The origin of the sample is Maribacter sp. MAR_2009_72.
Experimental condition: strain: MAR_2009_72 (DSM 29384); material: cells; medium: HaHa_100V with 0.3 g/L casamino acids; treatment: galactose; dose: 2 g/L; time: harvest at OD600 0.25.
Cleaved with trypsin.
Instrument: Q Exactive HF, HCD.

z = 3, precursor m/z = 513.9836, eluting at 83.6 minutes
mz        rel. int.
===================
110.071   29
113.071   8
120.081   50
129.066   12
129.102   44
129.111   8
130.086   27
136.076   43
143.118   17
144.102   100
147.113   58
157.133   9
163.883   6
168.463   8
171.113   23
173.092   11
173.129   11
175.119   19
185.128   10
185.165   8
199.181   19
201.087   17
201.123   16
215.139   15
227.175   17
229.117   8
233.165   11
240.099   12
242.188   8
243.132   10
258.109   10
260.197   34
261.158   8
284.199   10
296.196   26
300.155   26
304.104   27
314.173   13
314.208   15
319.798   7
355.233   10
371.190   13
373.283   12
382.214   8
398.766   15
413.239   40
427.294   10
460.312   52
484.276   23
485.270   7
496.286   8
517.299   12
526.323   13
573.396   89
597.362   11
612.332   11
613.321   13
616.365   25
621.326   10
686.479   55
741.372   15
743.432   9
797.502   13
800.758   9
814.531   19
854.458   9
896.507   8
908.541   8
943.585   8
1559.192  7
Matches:
  IGLELAEQIISLLK [confident, 99%]
Modified residues: none
Formula: C71H126N16O21
Error: +0.4 ppm
Matched intensity: 50%
Precursor neutral mass: 1538.929 Da
Stretches of unproven order: I1-G2
Assignments: 147.11 is y1 +K; 260.20 is y2 +L; 373.28 is y3 +L; 460.31 is y4 +S; 573.40 is y5 +I; 686.48 is y6 +I; 814.53 is y7 +Q; 943.59 is y8 +E; 171.11 is b2 +IG; 284.20 is b3 +L; 413.24 is b4 +E; 526.32 is b5 +L; 597.36 is b6 +A; 854.46 is b8 +EQ; 129.10 is y1-H2O; 130.09 is y1-NH3; 242.19 is y2-H2O; 797.50 is y7-NH3; 398.77 is y7-H2O^2; 143.12 is a2; 296.20 is IIS-H2O internal; 300.16 is GLE internal; 314.17 is ELA internal; 314.21 is IIS internal; 355.23 is QII internal; 371.19 is EQI internal; 484.28 is EQII internal